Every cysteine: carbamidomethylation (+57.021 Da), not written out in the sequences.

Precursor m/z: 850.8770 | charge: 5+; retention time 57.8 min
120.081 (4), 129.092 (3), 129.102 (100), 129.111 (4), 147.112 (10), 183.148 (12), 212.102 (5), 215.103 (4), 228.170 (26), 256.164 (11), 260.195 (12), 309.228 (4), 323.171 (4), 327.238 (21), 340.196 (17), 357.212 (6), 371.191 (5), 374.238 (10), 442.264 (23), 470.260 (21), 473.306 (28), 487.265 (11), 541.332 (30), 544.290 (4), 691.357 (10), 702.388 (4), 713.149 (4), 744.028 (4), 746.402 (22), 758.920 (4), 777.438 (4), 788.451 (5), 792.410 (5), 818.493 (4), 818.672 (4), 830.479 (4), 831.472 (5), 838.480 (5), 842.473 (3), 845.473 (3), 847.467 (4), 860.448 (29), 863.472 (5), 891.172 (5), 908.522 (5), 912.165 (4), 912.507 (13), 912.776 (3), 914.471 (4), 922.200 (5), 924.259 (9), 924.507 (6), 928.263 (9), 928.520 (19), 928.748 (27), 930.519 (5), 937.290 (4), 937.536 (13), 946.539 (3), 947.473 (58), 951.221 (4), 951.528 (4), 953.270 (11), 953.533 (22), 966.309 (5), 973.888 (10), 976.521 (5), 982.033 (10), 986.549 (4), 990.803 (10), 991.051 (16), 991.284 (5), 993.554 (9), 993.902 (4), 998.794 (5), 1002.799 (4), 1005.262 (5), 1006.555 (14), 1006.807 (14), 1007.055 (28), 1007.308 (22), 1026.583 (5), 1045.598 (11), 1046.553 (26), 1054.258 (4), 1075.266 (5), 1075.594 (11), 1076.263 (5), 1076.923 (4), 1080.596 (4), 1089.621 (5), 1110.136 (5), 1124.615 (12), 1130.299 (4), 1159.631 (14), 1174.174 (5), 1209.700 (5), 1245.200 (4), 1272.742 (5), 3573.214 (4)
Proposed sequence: VKVDVPNKFGFTALM[Oxidation]VAAQKGYTRLVKILVSNGTDVNLK (90%)
PTMs: oxidation on M15
Calculated mass: 4249.3661 Da
Explained intensity: 50%
Bond coverage: 18 of 38
Organism: Homo sapiens
Identified fragments: 147.112 -> y1, 260.195 -> y2, 374.238 -> y3, 473.306 -> y4, 746.402 -> y7, 860.448 -> y8, 947.473 -> y9, 1046.553 -> y10, 1159.631 -> y11, 1045.598 -> y19(2+), 912.165 -> y25(3+), 1075.266 -> y30(3+), 228.170 -> b2, 327.238 -> b3, 442.264 -> b4, 541.332 -> b5, 702.388 -> b13(2+), 758.920 -> b14(2+), 993.554 -> b27(3+), 129.102 -> y1-H2O, 357.212 -> y3-NH3, 309.228 -> b3-H2O, 847.467 -> parent-NH3(5+), 340.196 -> int(PNK), 487.265 -> int(PNKF), 691.357 -> int(PNKFGF), 120.081 -> Imm-F, 912.507 -> y25(3+)+i, 1075.594 -> y30(3+)+i

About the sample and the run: Taxonomy: Homo sapiens. Protease: trypsin. Tandem mass spectra were obtained by HCD.